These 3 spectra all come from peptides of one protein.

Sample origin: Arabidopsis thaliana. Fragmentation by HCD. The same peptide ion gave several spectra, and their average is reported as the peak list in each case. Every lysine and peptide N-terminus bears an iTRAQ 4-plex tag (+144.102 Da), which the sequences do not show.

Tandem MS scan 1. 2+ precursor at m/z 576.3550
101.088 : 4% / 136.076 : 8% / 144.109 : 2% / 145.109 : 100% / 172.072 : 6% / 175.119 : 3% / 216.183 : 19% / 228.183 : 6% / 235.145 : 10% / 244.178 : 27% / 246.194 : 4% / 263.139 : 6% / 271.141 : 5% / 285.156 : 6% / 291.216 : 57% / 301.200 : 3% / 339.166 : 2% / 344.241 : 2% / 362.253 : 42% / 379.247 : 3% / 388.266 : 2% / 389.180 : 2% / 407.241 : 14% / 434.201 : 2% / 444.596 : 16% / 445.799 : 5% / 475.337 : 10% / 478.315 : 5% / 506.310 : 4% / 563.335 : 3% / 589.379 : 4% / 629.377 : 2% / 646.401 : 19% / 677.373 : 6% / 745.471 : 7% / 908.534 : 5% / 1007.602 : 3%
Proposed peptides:
#1 VYVGNLAK 0.99
Annotation: 136.076 -> imm Y, 145.109 -> whole tag, 172.072 -> int GN, 216.183 -> a1, 235.145 -> int YV-CO, 244.178 -> b1, 263.139 -> int YV, 271.141 -> int VGN, 285.156 -> int GNL, 291.216 -> y1, 344.241 -> y2-H2O, 362.253 -> y2, 379.247 -> a2, 407.241 -> b2, 434.201 -> int YVGN, 475.337 -> y3, 478.315 -> a3, 506.310 -> b3, 563.335 -> b4, 589.379 -> y4, 629.377 -> y5-NH3, 646.401 -> y5, 677.373 -> b5, 745.471 -> y6, 908.534 -> y7

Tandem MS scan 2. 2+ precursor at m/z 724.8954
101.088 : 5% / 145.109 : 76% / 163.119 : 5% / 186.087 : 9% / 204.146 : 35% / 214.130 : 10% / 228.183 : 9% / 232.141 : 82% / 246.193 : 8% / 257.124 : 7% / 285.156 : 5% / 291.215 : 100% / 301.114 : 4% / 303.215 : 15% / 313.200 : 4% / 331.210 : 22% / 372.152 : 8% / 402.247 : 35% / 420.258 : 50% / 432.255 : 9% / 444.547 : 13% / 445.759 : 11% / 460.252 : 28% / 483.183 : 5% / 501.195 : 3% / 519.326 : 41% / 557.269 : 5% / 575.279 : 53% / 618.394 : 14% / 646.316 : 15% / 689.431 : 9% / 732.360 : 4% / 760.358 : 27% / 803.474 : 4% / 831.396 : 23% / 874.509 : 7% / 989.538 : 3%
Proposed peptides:
#1 SVEDANAVVEK 0.99
Annotation: 145.109 -> whole tag, 186.087 -> int AN, 204.146 -> a1, 232.141 -> b1, 257.124 -> int ANA, 285.156 -> int NAV, 291.215 -> y1, 301.114 -> int DAN, 303.215 -> a2, 313.200 -> b2-H2O, 331.210 -> b2, 372.152 -> int DANA, 402.247 -> y2-H2O, 420.258 -> y2, 432.255 -> a3, 460.252 -> b3, 519.326 -> y3, 557.269 -> b4-H2O, 575.279 -> b4, 618.394 -> y4, 646.316 -> b5, 689.431 -> y5, 732.360 -> a6, 760.358 -> b6, 803.474 -> y6, 831.396 -> b7, 874.509 -> y7, 989.538 -> y8

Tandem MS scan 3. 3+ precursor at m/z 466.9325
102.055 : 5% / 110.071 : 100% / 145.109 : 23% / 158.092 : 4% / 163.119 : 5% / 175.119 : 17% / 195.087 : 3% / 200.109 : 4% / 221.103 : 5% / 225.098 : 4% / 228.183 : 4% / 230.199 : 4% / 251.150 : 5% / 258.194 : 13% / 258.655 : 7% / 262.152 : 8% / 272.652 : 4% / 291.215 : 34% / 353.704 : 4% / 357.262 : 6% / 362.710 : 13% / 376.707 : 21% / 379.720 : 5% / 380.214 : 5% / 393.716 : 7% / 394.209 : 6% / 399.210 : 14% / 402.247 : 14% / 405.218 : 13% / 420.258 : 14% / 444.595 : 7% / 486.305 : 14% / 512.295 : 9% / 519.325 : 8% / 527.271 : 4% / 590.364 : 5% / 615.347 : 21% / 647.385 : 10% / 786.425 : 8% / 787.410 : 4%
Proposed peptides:
#1 LVEEHGAVEK 0.99
Annotation: 102.055 -> imm E, 110.071 -> imm H, 145.109 -> whole tag, 195.087 -> int HG, 230.199 -> a1, 258.194 -> b1, 291.215 -> y1, 357.262 -> b2, 376.707 -> b5++, 402.247 -> y2-H2O, 405.218 -> b6++, 420.258 -> y2, 486.305 -> b3, 519.325 -> y3, 590.364 -> y4, 615.347 -> b4, 647.385 -> y5

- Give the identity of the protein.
  Small ribosomal subunit protein cS22 (PSRP2, Q8VYM4).

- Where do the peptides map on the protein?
  LVEEHGAVEK (95-104), SVEDANAVVEK (126-136), VYVGNLAK (179-186).

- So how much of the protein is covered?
  29 of the 253 residues, or 11%.